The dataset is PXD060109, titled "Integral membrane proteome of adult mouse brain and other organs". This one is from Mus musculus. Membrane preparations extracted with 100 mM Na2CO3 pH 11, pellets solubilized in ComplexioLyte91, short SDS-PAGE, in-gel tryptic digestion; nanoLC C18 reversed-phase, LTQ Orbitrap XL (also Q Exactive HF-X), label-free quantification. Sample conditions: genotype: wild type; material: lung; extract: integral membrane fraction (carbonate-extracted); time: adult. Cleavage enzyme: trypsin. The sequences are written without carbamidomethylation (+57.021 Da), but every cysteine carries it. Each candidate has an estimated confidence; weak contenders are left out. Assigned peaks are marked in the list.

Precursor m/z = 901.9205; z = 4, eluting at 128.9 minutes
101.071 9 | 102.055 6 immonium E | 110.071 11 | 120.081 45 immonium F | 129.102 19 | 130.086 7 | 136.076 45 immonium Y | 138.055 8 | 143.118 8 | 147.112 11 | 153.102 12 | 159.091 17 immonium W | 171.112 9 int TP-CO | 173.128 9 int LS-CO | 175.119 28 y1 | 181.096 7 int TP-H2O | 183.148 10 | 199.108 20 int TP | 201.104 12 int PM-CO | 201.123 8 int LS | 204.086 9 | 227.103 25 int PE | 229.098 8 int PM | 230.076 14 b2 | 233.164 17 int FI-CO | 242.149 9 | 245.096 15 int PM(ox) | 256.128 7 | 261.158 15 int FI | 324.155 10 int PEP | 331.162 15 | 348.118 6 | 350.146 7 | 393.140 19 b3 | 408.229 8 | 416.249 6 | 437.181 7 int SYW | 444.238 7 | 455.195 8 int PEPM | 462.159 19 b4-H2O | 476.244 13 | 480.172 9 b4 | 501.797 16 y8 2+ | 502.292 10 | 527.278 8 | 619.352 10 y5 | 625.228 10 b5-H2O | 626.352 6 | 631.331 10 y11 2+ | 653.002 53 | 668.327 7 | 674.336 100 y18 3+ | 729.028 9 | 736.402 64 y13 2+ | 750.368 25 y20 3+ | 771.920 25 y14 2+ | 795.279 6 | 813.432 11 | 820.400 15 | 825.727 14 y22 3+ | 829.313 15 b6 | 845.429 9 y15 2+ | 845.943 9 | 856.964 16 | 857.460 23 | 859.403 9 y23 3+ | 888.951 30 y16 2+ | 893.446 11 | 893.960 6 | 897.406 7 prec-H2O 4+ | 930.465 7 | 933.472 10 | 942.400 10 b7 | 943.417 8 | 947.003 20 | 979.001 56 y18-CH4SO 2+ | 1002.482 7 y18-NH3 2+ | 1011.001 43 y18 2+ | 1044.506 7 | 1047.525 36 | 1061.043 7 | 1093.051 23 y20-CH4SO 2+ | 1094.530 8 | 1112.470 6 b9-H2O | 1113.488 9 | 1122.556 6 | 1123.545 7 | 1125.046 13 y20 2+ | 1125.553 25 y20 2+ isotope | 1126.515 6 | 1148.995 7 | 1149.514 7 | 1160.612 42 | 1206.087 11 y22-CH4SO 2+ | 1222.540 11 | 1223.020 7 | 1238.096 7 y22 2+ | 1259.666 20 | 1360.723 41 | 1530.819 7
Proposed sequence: NDYSYWLSTPEPMPM(ox)SM(ox)APISGDNIRPFISR
How sure: 0.98
Elemental formula: C159H238N40O50S3; Error: +1.6 ppm; Matched intensity: 59%; Backbone bonds with an ion: 17 of 30; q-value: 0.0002; Protein's organism: Mus musculus; Precursor neutral mass: 3603.653 Da